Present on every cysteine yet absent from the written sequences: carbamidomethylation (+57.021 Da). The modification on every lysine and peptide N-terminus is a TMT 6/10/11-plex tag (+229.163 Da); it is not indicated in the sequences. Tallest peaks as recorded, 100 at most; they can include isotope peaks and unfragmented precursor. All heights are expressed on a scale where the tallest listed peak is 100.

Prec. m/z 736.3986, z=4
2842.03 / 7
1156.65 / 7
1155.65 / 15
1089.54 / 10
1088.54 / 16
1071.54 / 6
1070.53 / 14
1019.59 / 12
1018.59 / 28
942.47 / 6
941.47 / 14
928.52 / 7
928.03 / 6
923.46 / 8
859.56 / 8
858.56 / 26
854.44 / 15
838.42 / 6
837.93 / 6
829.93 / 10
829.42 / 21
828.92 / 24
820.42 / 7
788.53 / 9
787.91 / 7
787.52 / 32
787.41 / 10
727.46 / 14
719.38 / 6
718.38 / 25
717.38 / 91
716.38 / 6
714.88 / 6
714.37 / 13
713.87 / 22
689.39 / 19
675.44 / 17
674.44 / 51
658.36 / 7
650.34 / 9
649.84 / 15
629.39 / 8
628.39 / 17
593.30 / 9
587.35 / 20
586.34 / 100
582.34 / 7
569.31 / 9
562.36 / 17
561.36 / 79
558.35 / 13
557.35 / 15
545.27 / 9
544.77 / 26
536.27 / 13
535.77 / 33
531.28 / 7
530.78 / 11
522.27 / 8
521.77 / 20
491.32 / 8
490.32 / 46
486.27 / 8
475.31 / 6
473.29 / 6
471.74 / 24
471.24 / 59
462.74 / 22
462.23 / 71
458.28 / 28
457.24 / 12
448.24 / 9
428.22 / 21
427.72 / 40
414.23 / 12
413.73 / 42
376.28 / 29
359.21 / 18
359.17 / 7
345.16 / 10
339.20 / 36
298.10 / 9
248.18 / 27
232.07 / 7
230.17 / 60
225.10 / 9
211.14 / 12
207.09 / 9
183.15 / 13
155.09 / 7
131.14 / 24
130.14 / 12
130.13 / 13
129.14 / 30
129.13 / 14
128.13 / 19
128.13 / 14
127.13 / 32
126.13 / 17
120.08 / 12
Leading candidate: EVQMHSFPLQFTLHCALLANK
Estimated confidence: confident
Calculated monoisotopic mass: 2941.5712 Da; Mass error: -2.0 ppm; Intensity explained: 86%; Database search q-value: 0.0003; Source protein: Leucine-rich PPR motif-containing protein, mitochondrial (LRPPRC, P42704); Location: 399-419; Order not shown by the fragments: none
Ions assigned: 586.34 is b_3 | 717.38 is b_4 | 561.36 is y_3 | 462.23 is b_6-H2O++ | 230.17 is intact tag | 471.24 is b_6++ | 674.44 is y_4 | 490.32 is y_2 | 427.72 is b_5++ | 339.20 is int PLQ | 535.77 is b_7-H2O++ | 127.13 is tag reporter | 787.52 is y_5 | 129.14 is tag reporter | 376.28 is y_1 | 458.28 is b_2 | 1018.59 is y_7 | 858.56 is y_6 | 544.77 is b_7++ | 718.38 is b_4 13C | 471.74 is b_6++ 13C | 828.92 is b_12-H2O++ | 131.14 is tag reporter | 713.87 is b_10++ | 462.74 is b_6-H2O++ 13C | 428.22 is b_5++ 13C | 829.42 is b_12-H2O++ 13C | 587.35 is b_3 13C | 689.39 is a_4 | 128.13 is tag reporter | 359.21 is b_1 | 562.36 is y_3 13C | 126.13 is tag reporter | 675.44 is y_4 13C | 1088.54 is b_7 | 649.84 is b_9++ | 854.44 is b_5 | 1155.65 is y_8 | 1070.53 is b_7-H2O | 129.13 is tag reporter | 128.13 is tag reporter | 941.47 is b_6 | 536.27 is b_7-H2O++ 13C | 130.13 is tag reporter | 183.15 is int PL-CO | 714.37 is b_10++ 13C | 211.14 is int PL | 120.08 is immonium F | 130.14 is tag reporter | 1019.59 is y_7 13C | 345.16 is int CAL | 829.93 is b_12-H2O++ 13C2 | 787.41 is b_11++ | 1089.54 is b_7 13C | 545.27 is b_7++ 13C | 569.31 is b_3-NH3 | 650.34 is b_9++ 13C | 788.53 is y_5 13C | 225.10 is int HS | 593.30 is b_8++ | 298.10 is int HC | 207.09 is int HS-H2O | 859.56 is y_6 13C | 491.32 is y_2 13C | 486.27 is int FPLQ | 923.46 is b_6-H2O | 787.91 is b_11++ 13C | 1156.65 is y_8 13C | 928.52 is y_14++ 13C | 232.07 is int CA | 942.47 is b_6 13C | 1071.54 is b_7-H2O 13C | 473.29 is y_2-NH3 | 714.88 is b_10++ 13C2 | 928.03 is y_14++ | 719.38 is b_4 13C2 | 838.42 is b_12++ 13C | 837.93 is b_12++

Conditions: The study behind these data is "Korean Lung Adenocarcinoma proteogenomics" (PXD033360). This sample is of Homo sapiens origin. Sample details: material: lung tissue; clinical group: never-smoker lung adenocarcinoma without EGFR or ALK alteration; extract: tryptic peptides, high-pH reversed-phase fraction, global proteome; fraction: 22. Digestion enzyme: trypsin. Mass spectrometer: Q Exactive. Fragmentation method: HCD.